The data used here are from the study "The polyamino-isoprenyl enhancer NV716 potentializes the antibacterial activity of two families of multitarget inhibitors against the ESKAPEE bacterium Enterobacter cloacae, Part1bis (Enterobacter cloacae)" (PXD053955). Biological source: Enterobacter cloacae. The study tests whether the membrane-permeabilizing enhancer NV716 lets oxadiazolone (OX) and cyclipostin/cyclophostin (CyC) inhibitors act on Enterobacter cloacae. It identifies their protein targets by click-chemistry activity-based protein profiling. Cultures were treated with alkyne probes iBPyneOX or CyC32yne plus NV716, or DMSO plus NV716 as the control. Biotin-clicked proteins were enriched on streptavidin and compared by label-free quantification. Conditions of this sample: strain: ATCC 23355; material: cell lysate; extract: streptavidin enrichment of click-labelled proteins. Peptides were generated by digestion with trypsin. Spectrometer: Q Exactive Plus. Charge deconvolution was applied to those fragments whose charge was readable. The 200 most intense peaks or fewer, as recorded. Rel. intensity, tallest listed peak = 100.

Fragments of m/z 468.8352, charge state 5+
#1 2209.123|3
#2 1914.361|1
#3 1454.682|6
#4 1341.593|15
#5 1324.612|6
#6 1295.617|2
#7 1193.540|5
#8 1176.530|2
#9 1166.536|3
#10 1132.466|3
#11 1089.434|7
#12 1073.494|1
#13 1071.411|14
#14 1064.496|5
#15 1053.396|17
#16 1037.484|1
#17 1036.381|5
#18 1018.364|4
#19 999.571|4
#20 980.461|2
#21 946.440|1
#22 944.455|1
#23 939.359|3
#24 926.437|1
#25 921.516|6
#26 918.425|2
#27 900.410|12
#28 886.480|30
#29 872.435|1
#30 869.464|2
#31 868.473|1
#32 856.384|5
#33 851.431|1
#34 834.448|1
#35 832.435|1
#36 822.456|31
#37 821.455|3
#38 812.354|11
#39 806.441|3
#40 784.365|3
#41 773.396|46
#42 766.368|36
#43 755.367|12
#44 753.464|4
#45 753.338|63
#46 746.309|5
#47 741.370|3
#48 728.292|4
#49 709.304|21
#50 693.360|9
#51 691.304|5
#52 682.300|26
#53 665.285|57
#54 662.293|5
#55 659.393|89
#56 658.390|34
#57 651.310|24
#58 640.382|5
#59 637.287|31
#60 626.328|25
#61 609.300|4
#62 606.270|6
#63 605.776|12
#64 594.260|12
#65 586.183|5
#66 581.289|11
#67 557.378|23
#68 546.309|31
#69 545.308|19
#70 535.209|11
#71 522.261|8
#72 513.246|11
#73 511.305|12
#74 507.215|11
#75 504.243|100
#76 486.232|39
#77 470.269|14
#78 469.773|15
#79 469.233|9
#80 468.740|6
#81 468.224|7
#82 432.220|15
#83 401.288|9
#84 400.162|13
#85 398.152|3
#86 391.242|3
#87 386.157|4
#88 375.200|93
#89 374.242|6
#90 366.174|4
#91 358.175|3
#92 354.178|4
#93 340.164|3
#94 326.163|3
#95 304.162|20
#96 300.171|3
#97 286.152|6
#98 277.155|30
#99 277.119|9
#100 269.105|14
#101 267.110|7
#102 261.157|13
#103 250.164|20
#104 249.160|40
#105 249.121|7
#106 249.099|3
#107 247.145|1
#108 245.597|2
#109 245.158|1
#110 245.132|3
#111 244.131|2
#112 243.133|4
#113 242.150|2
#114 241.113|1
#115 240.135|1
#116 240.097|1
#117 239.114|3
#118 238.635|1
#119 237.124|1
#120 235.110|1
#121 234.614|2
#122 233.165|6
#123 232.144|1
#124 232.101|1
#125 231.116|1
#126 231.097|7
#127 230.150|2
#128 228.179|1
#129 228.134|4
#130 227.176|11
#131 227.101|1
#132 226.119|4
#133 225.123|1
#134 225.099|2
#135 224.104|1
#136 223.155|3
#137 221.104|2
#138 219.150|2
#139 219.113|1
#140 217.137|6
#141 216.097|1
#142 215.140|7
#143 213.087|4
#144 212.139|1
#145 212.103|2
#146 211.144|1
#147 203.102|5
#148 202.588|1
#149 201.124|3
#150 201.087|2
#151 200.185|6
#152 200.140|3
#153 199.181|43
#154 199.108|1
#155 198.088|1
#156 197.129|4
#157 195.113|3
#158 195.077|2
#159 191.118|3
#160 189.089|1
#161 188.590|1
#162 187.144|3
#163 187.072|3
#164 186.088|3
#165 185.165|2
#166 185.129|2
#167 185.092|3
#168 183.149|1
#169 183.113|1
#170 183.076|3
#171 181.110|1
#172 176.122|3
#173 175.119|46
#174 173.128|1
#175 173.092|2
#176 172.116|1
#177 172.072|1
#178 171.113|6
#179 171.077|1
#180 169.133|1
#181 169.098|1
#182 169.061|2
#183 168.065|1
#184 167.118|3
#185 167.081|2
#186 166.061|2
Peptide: MHEHATKFETEILFDHINK [highly likely]
Calculated mass: 2339.1369 Da
Precursor error: +1.2 ppm
Matched intensity: 13%
Bonds covered: 11 of 18
Taxon: Enterobacter cloacae
Neutral mass: 2339.140 Da
Peak annotations:
241.113	a2
244.131	y2-NH3
261.157	y2
269.105	b2
374.242	y3
398.152	b3
507.215	a4
511.305	y4
535.209	b4
609.300	y5-NH3
626.328	y5
662.293	b11-H2O^2+
773.396	y6
868.473	y7-H2O
869.464	y7-NH3
886.480	y7
999.571	y8
1341.593	b11
1454.682	b12
2209.123	y18